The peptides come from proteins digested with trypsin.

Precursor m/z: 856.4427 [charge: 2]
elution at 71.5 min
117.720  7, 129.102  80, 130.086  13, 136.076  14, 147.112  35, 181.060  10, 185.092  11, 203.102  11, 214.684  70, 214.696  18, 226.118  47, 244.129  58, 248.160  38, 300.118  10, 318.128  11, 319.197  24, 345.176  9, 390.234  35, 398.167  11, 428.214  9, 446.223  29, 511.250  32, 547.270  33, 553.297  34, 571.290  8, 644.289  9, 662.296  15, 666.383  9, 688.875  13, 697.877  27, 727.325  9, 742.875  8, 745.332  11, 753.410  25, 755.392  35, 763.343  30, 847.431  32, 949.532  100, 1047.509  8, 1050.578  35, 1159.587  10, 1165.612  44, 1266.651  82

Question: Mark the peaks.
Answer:
147.112,y_1
248.160,y_2
319.197,y_3
390.234,y_4
553.297,y_5
666.383,y_6
753.410,y_7
949.532,y_9
1050.578,y_10
1165.612,y_11
1266.651,y_12
697.877,y_13^2
755.392,y_14^2
203.102,b_2
318.128,b_3
446.223,b_4
547.270,b_5
662.296,b_6
763.343,b_7
1159.587,b_11
129.102,y_1-18
130.086,y_1-17
688.875,y_13-18^2
185.092,b_2-18
300.118,b_3-18
428.214,b_4-18
644.289,b_6-18
745.332,b_7-18
571.290,b_11-18^2
847.431,precursor-18^2
244.129,int(DK)
345.176,int(TDK)
136.076,immonium Y

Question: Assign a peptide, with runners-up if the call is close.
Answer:
1) TTDKTDTPVSLYAATK, probability 0.99

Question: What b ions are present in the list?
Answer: b2, b3, b4, b5, b6, b7 and b11.

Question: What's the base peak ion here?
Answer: For m/z 949.532, the assignment is y_9: the last 9 residues (PVSLYAATK), charge 1+.

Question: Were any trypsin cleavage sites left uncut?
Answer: The enzyme failed to cut after K4, giving a count of 1.

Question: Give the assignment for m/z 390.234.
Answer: m/z 390.234 corresponds to y_4, i.e. the last 4 residues (AATK), charge 1+.